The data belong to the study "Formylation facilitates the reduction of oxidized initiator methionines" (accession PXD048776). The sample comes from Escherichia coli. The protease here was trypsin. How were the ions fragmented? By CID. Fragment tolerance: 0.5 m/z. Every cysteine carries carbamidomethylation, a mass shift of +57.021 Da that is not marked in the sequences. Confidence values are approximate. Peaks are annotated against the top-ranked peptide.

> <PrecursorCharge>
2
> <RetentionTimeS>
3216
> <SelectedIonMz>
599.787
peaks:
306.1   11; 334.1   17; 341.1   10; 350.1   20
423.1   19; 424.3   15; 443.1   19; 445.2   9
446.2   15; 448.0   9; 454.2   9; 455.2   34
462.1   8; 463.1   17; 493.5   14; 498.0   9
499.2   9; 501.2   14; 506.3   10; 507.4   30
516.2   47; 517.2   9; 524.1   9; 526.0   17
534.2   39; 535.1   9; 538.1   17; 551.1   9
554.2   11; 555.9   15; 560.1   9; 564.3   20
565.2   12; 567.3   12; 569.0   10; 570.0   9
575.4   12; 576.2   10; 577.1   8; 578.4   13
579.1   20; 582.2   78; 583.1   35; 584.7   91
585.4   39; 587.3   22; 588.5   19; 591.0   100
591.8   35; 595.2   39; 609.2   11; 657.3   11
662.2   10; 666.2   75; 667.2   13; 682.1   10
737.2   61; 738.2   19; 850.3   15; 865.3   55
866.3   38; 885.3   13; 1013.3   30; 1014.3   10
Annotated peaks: 306.1 -> a2, 334.1 -> b2, 445.2 -> b3-NH3, 446.2 -> y4, 462.1 -> b3, 591.0 -> p-H2O++, 609.2 -> y5, 737.2 -> y6, 738.2 -> y6 M+1, 865.3 -> y7, 866.3 -> y7 M+1
Proposed peptide: FWQQM[Dioxidation]GLTR, probability 90%
Modified residues: dioxidation on M5; Molecular formula: C53H79N15O15S; Monoisotopic mass: 1197.5601 Da; Share of listed intensity explained: 24%; Species: Escherichia coli; Order not shown by the fragments: F1-W2, G6-R9